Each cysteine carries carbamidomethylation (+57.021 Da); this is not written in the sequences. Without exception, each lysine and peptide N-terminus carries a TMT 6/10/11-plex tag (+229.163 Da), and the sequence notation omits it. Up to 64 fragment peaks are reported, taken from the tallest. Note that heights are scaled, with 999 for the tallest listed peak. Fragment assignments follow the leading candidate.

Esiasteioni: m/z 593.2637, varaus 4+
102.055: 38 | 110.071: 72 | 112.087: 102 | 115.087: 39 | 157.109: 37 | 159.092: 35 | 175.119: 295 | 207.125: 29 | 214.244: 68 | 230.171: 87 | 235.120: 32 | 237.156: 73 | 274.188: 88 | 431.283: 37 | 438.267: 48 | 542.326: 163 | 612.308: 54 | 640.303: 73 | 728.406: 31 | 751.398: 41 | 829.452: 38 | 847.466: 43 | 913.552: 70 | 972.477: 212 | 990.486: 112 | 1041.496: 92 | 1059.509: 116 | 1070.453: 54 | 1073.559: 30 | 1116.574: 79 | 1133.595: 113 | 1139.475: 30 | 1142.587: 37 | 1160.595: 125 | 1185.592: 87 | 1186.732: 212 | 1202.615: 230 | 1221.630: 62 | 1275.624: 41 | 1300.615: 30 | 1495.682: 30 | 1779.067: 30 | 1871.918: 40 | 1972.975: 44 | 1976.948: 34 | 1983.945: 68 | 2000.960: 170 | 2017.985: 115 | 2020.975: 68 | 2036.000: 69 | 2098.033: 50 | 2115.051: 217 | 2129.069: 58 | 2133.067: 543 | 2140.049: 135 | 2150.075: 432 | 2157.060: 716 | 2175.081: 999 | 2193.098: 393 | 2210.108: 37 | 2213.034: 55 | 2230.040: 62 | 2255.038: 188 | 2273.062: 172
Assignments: 102.06 [immonium E]; 110.07 [immonium H]; 112.09 [immonium R-NH3]; 157.11 [y1-H2O]; 159.09 [immonium W]; 175.12 [y1]; 230.17 [cleaved tag]; 237.16 [b2 2+]; 542.33 [b3-H3PO4]; 612.31 [a3]; 640.30 [b3]; 728.41 [b4-H3PO4]; 751.40 [y6]; 972.48 [b6-H3PO4]; 1070.45 [b6]; 1116.57 [y9-NH3]; 1133.60 [y9]; 1139.48 [b7-H3PO4]; 1202.62 [y10-H3PO4]
Putative IDs:
  SRS[Phospho]WEDS[Phospho]PERGRPHER (prob. 0.75)
  S[Phospho]RSWEDS[Phospho]PERGRPHER (prob. 0.15)
Too few site-determining ions to place the modification firmly.
Protein match: Tight junction protein 2 (TJP2, Q9UDY2) | Location: 168-183 | Measured neutral mass: 2369.026 Da

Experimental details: Species sampled: Homo sapiens. Sample details: strain: iPSC line with NKX2-1 GFP and SFTPC tdTomato reporters; material: iPSC-derived alveolar epithelial type 2 cells; genotype: doxycycline-inducible KRAS G12D in AAVS1; extract: phosphopeptide enrichment; tmt mix: doxycycline vs vehicle. Cleaved with trypsin. MS/MS acquired on Q Exactive HF-X. Note that fragments of known charge are reported as if singly charged.